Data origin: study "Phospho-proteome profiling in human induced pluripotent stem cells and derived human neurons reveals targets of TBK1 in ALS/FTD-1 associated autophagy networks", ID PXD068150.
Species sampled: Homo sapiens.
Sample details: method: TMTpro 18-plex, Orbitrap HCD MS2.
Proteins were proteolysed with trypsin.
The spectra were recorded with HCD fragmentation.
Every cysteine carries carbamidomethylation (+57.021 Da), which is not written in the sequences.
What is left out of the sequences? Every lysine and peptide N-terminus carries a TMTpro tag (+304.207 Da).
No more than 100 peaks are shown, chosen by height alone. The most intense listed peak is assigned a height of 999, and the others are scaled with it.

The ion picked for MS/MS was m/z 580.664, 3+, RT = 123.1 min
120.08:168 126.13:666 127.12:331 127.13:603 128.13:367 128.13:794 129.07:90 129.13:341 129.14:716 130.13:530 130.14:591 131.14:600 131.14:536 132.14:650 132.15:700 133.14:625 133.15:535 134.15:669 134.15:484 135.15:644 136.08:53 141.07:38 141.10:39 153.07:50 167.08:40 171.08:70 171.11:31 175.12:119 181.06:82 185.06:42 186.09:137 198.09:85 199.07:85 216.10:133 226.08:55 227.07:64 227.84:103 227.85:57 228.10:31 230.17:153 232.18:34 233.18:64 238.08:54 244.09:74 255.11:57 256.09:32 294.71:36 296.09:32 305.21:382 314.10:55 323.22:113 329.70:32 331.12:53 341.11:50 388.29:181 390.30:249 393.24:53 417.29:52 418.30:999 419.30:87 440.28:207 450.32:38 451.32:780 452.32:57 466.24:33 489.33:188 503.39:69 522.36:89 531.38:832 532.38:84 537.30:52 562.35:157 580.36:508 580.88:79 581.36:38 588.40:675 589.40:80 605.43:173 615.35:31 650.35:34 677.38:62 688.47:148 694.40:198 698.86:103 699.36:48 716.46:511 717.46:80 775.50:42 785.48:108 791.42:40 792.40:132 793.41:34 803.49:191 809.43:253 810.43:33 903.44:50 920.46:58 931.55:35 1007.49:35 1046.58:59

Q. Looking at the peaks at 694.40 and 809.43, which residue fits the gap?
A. The difference is 115.03, which corresponds to aspartate (D), residue mass 115.03.

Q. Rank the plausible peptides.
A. LLGQSQDNEK
Certainty: 99%

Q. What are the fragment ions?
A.
reporter ion	126.13
reporter ion	127.12
reporter ion	127.13
reporter ion	128.13
reporter ion	128.13
reporter ion	129.13
reporter ion	129.14
reporter ion	130.13
reporter ion	130.14
reporter ion	131.14
reporter ion	131.14
reporter ion	132.14
reporter ion	132.15
reporter ion	133.14
reporter ion	133.15
reporter ion	134.15
reporter ion	134.15
reporter ion	135.15
int(LG)	171.11
int(GQ)	186.09
int(QS-H2O)	198.09
int(QS)	216.10
int(QD)	244.09
whole tag	305.21
int(SQD)	331.12
a1	390.30
b1	418.30
b1 isotope	419.30
y1	451.32
y1 isotope	452.32
a2	503.39
b2	531.38
b2 isotope	532.38
y2-H2O	562.35
b3	588.40
b3 isotope	589.40
y3-NH3	677.38
a4	688.47
y3	694.40
b4	716.46
b4 isotope	717.46
a5	775.50
b5-H2O	785.48
y4-H2O	791.42
y4-NH3	792.40
y4-NH3 isotope	793.41
b5	803.49
y4	809.43
y4 isotope	810.43
y5-NH3	920.46
b6	931.55
y6-NH3	1007.49
b7	1046.58

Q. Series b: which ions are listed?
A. b1, b2, b3, b4, b5, b6 and b7.

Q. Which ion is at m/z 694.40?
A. That peak, m/z 694.40, is y3: the last 3 residues (NEK), charge 1+.

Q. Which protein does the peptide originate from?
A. Nuclear factor related to kappa-B-binding protein (NFRKB, Q6P4R8), residues 460 to 469.

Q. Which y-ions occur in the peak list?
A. y1, y3 and y4.